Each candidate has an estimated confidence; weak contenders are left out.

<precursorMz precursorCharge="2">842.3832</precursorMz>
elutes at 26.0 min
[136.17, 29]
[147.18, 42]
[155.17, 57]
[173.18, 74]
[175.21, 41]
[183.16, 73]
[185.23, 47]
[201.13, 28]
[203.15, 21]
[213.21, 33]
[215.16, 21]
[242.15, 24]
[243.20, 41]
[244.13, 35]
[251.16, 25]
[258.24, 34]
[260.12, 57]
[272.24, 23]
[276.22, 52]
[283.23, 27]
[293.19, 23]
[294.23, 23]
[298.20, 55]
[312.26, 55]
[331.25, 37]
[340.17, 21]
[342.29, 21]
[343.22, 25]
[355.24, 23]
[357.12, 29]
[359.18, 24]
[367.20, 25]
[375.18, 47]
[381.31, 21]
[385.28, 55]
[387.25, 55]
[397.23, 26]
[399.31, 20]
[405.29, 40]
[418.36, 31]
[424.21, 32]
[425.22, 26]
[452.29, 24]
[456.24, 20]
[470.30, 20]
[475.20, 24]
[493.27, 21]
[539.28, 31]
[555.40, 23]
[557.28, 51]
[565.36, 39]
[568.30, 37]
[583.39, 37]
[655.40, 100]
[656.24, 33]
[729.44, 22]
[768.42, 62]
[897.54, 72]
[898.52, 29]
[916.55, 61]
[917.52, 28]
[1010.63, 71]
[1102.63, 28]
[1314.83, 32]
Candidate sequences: {"EADSGDVIEISYEEK": 0.99}
Mods: none
Formula: C71H110N16O31
Precursor error: -0.3 ppm
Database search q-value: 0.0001
Protein's organism: Apis mellifera
Stretches of unproven order: E1-A2, D3-D6
Assignments:
655.40,y5
173.18,a2
183.16,b2-H2O
897.54,y7
1010.63,y8
768.42,y6
916.55,b9
298.20,b3-H2O
385.28,b4-H2O
276.22,y2
557.28,b6-H2O
147.18,y1
405.29,y3
568.30,y4
656.24,y5 iso1
136.17,immonium Y
898.52,y7 iso1
917.52,b9 iso1
201.13,b2
555.40,y9^2

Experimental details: Sample organism: Apis mellifera. The sample: material: hemocytes; extract: cell-surface tryptic shaving peptides. Proteolysis: trypsin. Instrument: Orbitrap Exploris 240, HCD. The fragment scans are low resolution (about ±0.5 m/z).